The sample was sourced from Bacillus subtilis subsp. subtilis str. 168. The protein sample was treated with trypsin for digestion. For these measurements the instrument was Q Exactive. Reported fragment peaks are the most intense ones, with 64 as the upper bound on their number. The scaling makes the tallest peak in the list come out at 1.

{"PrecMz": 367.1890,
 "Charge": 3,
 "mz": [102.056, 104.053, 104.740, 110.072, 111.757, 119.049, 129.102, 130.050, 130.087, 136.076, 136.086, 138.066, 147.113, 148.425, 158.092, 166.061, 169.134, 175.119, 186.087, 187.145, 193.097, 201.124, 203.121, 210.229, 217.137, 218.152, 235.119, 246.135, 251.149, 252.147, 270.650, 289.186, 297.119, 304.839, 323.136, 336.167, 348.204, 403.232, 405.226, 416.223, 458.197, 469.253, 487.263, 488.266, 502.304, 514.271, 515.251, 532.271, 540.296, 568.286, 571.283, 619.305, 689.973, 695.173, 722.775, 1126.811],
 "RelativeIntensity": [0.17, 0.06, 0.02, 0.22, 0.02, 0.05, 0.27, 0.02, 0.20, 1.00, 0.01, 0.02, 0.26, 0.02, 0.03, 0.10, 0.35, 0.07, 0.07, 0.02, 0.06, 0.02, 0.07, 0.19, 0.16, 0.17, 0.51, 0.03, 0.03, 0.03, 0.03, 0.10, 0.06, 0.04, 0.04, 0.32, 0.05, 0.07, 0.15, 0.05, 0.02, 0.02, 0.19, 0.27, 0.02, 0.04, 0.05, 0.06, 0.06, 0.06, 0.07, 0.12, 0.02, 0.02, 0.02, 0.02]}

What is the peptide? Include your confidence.
PHIGYENAAK
ID confidence: 99%

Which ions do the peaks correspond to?
y1 = 147.11; y2 = 218.15; y3 = 289.19; y4 = 403.23; y5 = 532.27; b2 = 235.12; b3 = 348.20; b4 = 405.23; b5 = 568.29; y1-H2O = 129.10; y1-NH3 = 130.09; y2-NH3 = 201.12; y5-H2O = 514.27; y5-NH3 = 515.25; a5 = 540.30; int. NA-CO = 158.09; int. NA = 186.09; int. HI = 251.15; E immonium = 102.06; H immonium = 110.07; Y immonium = 136.08

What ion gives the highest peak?
mz=136.076; ion=Y immonium; description=the immonium ion of tyrosine

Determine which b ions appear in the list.
b2, b3, b4 and b5.

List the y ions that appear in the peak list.
y1, y2, y3, y4 and y5.

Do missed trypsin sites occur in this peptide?
Missed cleavages: none.